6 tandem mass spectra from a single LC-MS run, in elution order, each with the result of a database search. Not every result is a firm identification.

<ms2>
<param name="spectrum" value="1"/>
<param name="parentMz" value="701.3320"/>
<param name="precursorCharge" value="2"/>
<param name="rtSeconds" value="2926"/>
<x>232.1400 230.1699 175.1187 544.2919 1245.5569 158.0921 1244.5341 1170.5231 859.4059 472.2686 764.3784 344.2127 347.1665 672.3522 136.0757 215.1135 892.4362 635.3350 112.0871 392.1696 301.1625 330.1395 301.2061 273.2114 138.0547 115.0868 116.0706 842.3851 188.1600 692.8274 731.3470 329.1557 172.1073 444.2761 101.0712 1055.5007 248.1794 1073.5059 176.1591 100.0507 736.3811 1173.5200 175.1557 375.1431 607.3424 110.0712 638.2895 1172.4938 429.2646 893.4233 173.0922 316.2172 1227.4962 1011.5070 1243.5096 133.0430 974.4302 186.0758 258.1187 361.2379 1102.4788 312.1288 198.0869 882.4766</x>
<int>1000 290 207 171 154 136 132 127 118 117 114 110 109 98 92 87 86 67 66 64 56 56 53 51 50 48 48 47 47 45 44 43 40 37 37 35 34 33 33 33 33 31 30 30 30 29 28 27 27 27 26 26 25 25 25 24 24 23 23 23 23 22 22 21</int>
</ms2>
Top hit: (+229.16)-NQYEQYN(+0.98)GR
Confidence: confident
Precursor error: -2.1 ppm
Intensity explained: 61%
Explained peaks: 101.0712 [Q immonium] | 112.0871 [R-NH3 immonium] | 136.0757 [Y immonium] | 158.0921 [y1-NH3] | 175.1187 [y1] | 215.1135 [y2-NH3] | 230.1699 [cleaved tag] | 232.1400 [y2] | 316.2172 [a1] | 329.1557 [y3-H2O] | 330.1395 [y3-NH3] | 344.2127 [b1] | 347.1665 [y3] | 444.2761 [a2] | 472.2686 [b2] | 607.3424 [a3] | 635.3350 [b3] | 638.2895 [y5] | 736.3811 [a4] | 764.3784 [b4] | 892.4362 [b5] | 1055.5007 [b6] | 1170.5231 [b7]

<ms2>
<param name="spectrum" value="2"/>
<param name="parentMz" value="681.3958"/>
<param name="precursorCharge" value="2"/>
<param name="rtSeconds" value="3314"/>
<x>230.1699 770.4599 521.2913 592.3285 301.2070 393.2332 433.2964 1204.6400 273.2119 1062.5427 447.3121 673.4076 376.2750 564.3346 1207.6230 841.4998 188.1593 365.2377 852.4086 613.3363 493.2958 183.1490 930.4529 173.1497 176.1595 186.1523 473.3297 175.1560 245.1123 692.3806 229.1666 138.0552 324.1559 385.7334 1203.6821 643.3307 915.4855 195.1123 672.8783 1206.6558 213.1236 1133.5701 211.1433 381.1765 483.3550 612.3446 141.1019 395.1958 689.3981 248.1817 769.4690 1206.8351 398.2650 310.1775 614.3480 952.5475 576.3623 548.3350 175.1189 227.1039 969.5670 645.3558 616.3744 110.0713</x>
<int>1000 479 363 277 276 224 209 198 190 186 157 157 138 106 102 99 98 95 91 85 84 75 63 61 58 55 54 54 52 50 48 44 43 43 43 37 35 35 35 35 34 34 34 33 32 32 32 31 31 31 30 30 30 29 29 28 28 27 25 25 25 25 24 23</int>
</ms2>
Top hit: (+229.16)-YQAPPEAK(+229.16)
Confidence: confident
Precursor error: +1.0 ppm
Intensity explained: 53%
Explained peaks: 230.1699 [cleaved tag] | 324.1559 [internal PPE] | 365.2377 [a1] | 376.2750 [y1] | 385.7334 [y5++] | 393.2332 [b1] | 447.3121 [y2] | 493.2958 [a2] | 521.2913 [b2] | 564.3346 [a3] | 592.3285 [b3] | 672.8783 [precursor-NH3++] | 673.4076 [y4] | 770.4599 [y5] | 841.4998 [y6]

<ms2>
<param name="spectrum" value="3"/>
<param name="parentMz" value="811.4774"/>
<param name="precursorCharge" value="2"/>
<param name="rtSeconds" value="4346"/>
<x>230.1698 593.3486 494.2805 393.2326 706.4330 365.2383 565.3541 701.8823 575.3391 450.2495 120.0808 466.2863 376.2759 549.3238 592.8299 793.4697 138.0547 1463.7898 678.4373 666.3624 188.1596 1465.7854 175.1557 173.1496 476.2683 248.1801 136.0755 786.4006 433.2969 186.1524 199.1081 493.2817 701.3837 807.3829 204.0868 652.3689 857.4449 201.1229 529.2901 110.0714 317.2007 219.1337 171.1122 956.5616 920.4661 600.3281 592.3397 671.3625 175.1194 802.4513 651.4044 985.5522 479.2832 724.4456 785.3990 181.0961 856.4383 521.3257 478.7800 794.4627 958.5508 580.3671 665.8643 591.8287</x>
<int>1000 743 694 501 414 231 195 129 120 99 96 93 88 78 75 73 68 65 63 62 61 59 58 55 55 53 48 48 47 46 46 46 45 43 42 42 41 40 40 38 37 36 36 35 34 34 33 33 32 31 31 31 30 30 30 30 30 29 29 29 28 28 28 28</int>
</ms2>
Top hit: (+229.16)-GGGQAANALAFGK(+229.16) selected as M+2
Confidence: leaning
Explained peaks: 120.0808 [F immonium] | 230.1698 [cleaved tag] | 376.2759 [y1] | 433.2969 [y2] | 529.2901 [b4] | 580.3671 [y3] | 600.3281 [b5] | 651.4044 [y4] | 671.3625 [b6] | 785.3990 [b7] | 786.4006 [b7 isotope] | 856.4383 [b8] | 857.4449 [b8 isotope]

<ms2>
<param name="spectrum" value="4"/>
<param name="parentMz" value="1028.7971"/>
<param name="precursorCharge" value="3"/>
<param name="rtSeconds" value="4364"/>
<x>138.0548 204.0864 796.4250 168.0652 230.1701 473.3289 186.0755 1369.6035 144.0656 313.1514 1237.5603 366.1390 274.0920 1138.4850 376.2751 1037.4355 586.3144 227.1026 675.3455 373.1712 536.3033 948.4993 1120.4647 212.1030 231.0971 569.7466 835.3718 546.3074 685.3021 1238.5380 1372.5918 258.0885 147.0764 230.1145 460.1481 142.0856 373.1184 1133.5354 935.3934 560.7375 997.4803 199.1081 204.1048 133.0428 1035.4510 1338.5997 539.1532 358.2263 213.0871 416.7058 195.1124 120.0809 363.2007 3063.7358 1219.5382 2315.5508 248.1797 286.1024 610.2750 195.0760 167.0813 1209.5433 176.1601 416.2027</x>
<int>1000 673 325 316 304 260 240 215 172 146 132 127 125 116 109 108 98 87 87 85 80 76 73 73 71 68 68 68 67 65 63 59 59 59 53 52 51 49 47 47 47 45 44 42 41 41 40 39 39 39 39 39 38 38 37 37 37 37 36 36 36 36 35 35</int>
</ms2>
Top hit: (+229.16)-TSQEC(+57.02)SDTVTQTFPC(+57.02)DSNPYC(+57.02)K(+229.16) selected as M+1
Confidence: fairly confident
Intensity explained: 30%
Explained peaks: 120.0809 [F immonium] | 133.0428 [C(cam) immonium] | 230.1701 [cleaved tag] | 373.1184 [internal PC(+57.02)D] | 376.2751 [y1] | 460.1481 [internal PC(+57.02)DS] | 536.3033 [y2] | 546.3074 [b3] | 675.3455 [b4] | 685.3021 [y9++] | 796.4250 [y4] | 835.3718 [b5] | 997.4803 [y6] | 1037.4355 [b7] | 1120.4647 [b8-H2O] | 1138.4850 [b8] | 1219.5382 [b9-H2O] | 1237.5603 [b9] | 1338.5997 [b10] | 1369.6035 [y9]

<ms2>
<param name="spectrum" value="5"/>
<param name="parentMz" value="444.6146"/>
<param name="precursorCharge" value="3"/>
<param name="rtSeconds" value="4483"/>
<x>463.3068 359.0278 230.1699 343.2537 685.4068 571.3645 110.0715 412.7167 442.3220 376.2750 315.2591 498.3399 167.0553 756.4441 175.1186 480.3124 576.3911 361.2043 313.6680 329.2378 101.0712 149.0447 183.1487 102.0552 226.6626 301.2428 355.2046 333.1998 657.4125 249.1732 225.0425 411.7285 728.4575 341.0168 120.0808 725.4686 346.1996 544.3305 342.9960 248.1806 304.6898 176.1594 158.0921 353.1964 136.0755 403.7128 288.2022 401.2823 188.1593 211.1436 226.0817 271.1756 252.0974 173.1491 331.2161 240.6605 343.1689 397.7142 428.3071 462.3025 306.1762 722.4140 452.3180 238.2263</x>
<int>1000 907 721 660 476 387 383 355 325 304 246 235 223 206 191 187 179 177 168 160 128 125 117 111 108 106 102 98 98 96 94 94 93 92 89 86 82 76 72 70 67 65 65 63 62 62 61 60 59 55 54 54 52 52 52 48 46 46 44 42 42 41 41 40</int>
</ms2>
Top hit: (+229.16)-LVENALSK(+229.16)
Confidence: confident
Precursor error: -0.5 ppm
Intensity explained: 44%
Explained peaks: 102.0552 [E immonium] | 230.1699 [cleaved tag] | 315.2591 [a1] | 343.2537 [b1] | 376.2750 [y1] | 442.3220 [b2] | 463.3068 [y2] | 571.3645 [b3] | 576.3911 [y3] | 657.4125 [a4] | 685.4068 [b4] | 756.4441 [b5]

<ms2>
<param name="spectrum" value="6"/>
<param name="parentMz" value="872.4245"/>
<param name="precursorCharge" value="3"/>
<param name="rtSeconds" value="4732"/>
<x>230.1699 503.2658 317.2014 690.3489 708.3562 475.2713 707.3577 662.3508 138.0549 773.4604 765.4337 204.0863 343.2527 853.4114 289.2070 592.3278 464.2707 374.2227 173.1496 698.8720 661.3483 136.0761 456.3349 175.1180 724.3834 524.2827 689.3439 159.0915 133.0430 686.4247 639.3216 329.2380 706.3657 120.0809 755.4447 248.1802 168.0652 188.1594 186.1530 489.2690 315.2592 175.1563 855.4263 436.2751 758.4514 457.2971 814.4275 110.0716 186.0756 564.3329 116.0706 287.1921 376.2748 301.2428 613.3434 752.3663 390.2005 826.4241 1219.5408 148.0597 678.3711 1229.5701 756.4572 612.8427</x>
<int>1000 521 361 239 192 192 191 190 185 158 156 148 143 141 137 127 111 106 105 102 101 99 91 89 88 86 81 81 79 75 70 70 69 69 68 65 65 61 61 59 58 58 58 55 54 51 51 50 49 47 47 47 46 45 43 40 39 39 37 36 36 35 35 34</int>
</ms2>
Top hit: (+229.16)-VC(+57.02)GLC(+57.02)GNNN(+0.98)GDLK(+229.16)DDFTTR
Confidence: tentative
Could also be: (+229.16)-VC(+57.02)GLC(+57.02)GN(+0.98)NNGDLK(+229.16)DDFTTR [doubtful]; (+229.16)-VC(+57.02)GLC(+57.02)GNN(+0.98)NGDLK(+229.16)DDFTTR [doubtful]
Explained peaks, taking the likeliest candidate: 120.0809 [F immonium] | 133.0430 [C(cam) immonium] | 175.1180 [y1] | 230.1699 [cleaved tag] | 301.2428 [a1] | 329.2380 [b1] | 489.2690 [b2] | 524.2827 [y4] | 612.8427 [y8++] | 613.3434 [y8++ isotope] | 661.3483 [y9-H2O++] | 690.3489 [y10-NH3++] | 698.8720 [y10++] | 1219.5408 [b9]

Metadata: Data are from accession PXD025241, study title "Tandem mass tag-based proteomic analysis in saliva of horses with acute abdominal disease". Material from Equus caballus was analysed. Enzyme used for proteolysis: trypsin. Run on Q Exactive Plus.